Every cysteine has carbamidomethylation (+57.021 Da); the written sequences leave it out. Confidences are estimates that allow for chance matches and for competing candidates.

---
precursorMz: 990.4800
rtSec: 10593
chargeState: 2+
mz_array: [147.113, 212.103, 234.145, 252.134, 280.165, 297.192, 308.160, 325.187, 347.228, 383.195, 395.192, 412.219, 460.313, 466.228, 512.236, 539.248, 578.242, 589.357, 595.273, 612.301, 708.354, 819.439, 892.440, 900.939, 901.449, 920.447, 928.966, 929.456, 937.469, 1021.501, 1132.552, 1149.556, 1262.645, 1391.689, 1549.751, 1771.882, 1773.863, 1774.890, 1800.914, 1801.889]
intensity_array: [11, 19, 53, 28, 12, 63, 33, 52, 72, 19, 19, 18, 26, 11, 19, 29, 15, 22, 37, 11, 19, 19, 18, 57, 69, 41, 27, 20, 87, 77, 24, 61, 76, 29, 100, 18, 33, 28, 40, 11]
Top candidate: (ac)-M(ox)QLSAELQSDTEEILSK
Est. probability: 99%
Modifications: acetylation on the N-terminus and oxidation on M1
Monoisotopic mass: 1978.9405 Da
Matched intensity: 41%
Bonds covered: 11 of 16
Measured neutral mass: 1978.945 Da
Interpreted peaks: 147.113 -> y1, 234.145 -> y2, 347.228 -> y3, 460.313 -> y4, 589.357 -> y5, 819.439 -> y7, 1021.501 -> y9, 1149.556 -> y10, 1262.645 -> y11, 1391.689 -> y12, 1549.751 -> y14, 1773.863 -> y16-NH3

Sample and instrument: Sample species: Homo sapiens. SILAC arginine labelling, urea lysis, 1:1 mixing, Lys-C and trypsin digestion, HILIC peptide fractionation, nano reversed-phase C18 50 cm column LC-MS/MS on a Q Exactive, Top10 data-dependent acquisition. Conditions of this sample: strain: U2OS; material: whole cell lysate; method: SILAC (light vs heavy arginine), Q Exactive Top10 DDA. Digestion of the proteins employed trypsin. Fragmentation mode: HCD.